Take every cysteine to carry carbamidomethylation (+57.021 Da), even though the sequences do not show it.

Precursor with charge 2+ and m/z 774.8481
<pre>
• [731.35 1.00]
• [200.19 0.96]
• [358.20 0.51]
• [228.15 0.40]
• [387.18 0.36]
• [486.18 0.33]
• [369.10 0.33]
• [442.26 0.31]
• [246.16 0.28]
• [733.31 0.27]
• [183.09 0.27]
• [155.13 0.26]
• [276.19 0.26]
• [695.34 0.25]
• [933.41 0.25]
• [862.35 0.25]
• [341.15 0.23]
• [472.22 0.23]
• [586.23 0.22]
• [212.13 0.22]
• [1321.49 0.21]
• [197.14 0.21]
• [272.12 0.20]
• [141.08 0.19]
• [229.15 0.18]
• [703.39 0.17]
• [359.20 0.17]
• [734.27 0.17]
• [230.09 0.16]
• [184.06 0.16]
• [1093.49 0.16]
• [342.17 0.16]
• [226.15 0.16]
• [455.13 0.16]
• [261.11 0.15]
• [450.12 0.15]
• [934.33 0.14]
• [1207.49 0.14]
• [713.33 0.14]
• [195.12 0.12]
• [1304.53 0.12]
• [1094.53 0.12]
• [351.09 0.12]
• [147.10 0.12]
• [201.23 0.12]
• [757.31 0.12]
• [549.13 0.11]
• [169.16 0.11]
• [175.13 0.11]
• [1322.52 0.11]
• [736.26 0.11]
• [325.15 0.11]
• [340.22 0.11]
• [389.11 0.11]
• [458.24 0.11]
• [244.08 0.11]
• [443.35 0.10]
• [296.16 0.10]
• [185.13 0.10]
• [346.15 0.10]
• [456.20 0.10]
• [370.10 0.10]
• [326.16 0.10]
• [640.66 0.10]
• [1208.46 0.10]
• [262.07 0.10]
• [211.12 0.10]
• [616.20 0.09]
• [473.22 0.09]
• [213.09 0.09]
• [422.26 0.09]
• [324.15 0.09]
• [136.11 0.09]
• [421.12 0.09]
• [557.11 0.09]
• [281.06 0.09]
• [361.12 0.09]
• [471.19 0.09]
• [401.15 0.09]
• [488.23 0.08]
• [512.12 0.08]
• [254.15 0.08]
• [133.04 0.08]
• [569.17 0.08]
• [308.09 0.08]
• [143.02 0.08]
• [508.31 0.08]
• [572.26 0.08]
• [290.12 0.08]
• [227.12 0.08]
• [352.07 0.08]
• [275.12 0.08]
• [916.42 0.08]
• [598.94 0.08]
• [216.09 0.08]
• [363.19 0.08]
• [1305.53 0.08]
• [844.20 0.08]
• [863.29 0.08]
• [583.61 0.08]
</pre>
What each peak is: a2 = 200.19; y3 = 358.20; b2 = 228.15; y6 = 733.31; y8 = 933.41; y7 = 862.35; y3-NH3 = 341.15; y4 = 472.22; y5 = 586.23; y11 = 1321.49; y3 iso1 = 359.20; y6 iso1 = 734.27; y9 = 1093.49; b3 = 342.17; y2 = 261.11; y8 iso1 = 934.33; y10 = 1207.49; y11-NH3 = 1304.53; y9 iso1 = 1094.53; y1 = 147.10; y11 iso1 = 1322.52; b3-NH3 = 325.15; y2-NH3 = 244.08; b4 = 456.20; y10 iso1 = 1208.46; b2-NH3 = 211.12; b5 = 616.20; y4 iso1 = 473.22; b3-H2O = 324.15; y8-NH3 = 916.42; y11-NH3 iso1 = 1305.53; y7 iso1 = 863.29
Candidates, best first:
  NINNCAEFNNPNK - 0.99
Chemical formula: C63H97N21O23S; Explained intensity: 38%; Bonds covered: 11 of 12; Stretches of unproven order: N1-I2

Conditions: organism=Plasmodium berghei anka. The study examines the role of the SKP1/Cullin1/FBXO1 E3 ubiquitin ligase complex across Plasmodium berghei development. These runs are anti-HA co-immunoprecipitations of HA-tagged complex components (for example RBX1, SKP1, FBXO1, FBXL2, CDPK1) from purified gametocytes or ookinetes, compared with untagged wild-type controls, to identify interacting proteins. Conditions of this sample: strain: ANKA; extract: anti-HA co-immunoprecipitation. MS2 resolution: low (0.5 m/z tolerance).